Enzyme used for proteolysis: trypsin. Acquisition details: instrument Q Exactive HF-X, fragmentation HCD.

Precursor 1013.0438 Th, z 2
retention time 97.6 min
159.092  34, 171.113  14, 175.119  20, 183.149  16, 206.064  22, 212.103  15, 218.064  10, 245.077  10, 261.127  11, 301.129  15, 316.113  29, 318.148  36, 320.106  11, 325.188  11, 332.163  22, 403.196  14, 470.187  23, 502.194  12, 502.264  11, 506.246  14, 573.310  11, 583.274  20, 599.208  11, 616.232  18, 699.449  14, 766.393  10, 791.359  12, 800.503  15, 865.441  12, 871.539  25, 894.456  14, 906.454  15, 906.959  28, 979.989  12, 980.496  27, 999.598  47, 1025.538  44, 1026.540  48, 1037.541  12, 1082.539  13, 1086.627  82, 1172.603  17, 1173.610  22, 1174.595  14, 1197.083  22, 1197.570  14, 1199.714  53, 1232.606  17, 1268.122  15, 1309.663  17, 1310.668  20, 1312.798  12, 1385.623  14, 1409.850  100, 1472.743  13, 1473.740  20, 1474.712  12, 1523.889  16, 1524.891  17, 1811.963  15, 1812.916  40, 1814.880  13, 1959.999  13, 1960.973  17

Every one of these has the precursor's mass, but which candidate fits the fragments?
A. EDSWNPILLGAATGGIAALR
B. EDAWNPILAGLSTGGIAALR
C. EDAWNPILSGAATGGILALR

Answer: C
Matched b and y ions per candidate: 2 for A, 10 for B and 14 for C.

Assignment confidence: 99%
Peak annotations:
m/z 1409.850: y15
m/z 1086.627: y12
m/z 1199.714: y13
m/z 999.598: y11
m/z 159.092: imm W
m/z 316.113: b3
m/z 871.539: y9
m/z 175.119: y1
m/z 616.232: b5
m/z 1524.891: y16 13C
m/z 1523.889: y16
m/z 800.503: y8
m/z 699.449: y7
m/z 1312.798: y14
m/z 502.194: b4
m/z 599.208: b5-NH3
m/z 325.188: internal-NPI
m/z 245.077: b2